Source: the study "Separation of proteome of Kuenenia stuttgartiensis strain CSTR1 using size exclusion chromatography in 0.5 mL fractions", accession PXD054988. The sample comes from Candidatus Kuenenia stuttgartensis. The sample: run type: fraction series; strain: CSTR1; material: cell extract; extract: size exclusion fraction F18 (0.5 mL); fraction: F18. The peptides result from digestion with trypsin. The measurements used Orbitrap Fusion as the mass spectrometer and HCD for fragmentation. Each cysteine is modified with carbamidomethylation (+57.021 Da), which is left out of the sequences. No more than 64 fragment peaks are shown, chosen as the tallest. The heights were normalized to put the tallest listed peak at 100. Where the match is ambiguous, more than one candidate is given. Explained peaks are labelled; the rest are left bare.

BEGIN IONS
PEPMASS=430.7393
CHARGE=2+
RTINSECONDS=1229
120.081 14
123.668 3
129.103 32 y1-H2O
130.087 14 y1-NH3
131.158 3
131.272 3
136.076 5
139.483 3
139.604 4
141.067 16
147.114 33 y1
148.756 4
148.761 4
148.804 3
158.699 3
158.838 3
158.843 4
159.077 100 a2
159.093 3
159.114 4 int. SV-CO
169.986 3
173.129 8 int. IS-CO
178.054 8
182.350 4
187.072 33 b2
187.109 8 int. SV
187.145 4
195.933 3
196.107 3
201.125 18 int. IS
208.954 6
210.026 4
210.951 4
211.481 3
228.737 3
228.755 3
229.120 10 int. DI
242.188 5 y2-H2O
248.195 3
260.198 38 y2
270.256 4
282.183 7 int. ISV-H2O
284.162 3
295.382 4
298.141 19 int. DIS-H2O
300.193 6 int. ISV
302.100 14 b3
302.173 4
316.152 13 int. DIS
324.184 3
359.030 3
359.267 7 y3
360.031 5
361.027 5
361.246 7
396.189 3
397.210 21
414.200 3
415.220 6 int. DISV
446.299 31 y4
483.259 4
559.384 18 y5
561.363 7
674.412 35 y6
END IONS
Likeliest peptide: DADISVLK, 99%
Chemical formula: C37H65N9O14
Mass error: -1.2 ppm
Bonds covered: 6 of 7
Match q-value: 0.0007
Protein: Ketol-acid reductoisomerase (NADP(+)) (ilvC, Q1PW68)